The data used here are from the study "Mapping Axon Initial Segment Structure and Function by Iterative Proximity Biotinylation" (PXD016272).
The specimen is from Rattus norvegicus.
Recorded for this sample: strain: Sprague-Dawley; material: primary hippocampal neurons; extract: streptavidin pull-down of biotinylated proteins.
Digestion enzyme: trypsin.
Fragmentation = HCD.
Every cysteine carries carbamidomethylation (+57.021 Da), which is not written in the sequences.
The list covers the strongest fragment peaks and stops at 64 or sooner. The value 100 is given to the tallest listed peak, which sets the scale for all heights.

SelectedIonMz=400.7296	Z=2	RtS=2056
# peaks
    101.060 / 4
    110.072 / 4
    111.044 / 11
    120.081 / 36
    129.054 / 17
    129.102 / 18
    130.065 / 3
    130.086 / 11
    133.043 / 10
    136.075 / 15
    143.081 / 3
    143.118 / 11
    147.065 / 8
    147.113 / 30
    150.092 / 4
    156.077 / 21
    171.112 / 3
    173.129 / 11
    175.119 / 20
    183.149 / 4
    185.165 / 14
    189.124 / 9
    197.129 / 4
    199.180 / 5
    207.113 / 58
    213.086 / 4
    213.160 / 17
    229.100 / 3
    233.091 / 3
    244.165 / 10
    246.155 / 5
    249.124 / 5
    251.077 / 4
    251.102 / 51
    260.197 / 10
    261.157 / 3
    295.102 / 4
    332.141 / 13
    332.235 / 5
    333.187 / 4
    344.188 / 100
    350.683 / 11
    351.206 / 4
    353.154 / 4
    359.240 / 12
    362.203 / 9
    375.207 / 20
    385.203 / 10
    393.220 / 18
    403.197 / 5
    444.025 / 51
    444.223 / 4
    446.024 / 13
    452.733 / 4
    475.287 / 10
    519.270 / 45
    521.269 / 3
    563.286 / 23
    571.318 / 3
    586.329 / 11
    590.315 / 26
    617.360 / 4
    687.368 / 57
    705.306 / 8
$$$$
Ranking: {"IPDISQK": "likely, 80%"}
Fragment annotation: {"y(1)-H2O+": 129.102, "y(1)-NH3+": 130.086, "y(1)+": 147.113, "a(2)+": 183.149, "y(6)++": 344.188, "y(3)+": 362.203, "y(4)+": 475.287, "y(5)+": 590.315, "y(6)+": 687.368}